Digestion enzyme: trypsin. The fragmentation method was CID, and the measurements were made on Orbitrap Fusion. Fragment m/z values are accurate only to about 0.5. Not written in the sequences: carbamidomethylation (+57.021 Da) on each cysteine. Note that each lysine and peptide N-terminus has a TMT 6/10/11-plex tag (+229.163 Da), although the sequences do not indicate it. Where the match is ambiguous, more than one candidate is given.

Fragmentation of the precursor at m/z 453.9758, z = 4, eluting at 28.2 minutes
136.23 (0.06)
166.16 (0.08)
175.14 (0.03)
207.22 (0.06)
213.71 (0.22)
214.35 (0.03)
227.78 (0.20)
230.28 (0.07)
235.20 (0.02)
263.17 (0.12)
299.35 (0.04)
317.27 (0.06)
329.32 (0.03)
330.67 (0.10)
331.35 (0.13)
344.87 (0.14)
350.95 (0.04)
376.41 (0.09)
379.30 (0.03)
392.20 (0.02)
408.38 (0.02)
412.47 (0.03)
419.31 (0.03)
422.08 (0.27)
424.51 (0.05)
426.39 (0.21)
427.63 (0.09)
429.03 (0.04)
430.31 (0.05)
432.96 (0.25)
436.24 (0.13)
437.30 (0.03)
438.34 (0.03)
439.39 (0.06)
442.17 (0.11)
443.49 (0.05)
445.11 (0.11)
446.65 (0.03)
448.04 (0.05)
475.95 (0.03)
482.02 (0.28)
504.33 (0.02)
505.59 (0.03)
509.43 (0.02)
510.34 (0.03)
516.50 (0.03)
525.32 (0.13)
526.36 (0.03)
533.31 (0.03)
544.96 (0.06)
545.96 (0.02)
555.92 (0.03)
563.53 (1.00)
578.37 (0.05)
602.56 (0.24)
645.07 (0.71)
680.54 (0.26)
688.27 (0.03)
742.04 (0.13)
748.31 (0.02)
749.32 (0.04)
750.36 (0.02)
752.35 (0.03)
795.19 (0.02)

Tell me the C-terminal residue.
R = arginine.

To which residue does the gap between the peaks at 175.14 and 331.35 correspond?
The two peaks differ by 156.21; this matches arginine (R), residue mass 156.10.

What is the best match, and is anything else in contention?
SHAYYVCAWDRR
Reliability: high

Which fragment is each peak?
y1 (175.14) | y2 (331.35) | y7^2 (482.02) | y8^2 (563.53) | y9^2 (645.07) | y10^2 (680.54) | b1 (317.27) | b2^2 (227.78) | b3 (525.32) | b3^2 (263.17) | b4 (688.27) | b4^2 (344.87) | b6^2 (475.95) | b7^2 (555.92) | b10^2 (742.04) | b2-H2O (436.24) | b5^2 or a2 (426.39) | imm. Y (136.23) | b2-H2O isotope (437.30) | b3 isotope (526.36)

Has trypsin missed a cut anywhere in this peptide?
1 altogether: after R11.

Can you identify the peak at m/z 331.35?
The m/z 331.35 peak is y2, meaning the last 2 residues (RR), charge 1+.

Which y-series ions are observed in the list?
y1, y2, y7, y8, y9 and y10.

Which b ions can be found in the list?
b1, b2, b3, b4, b6, b7 and b10.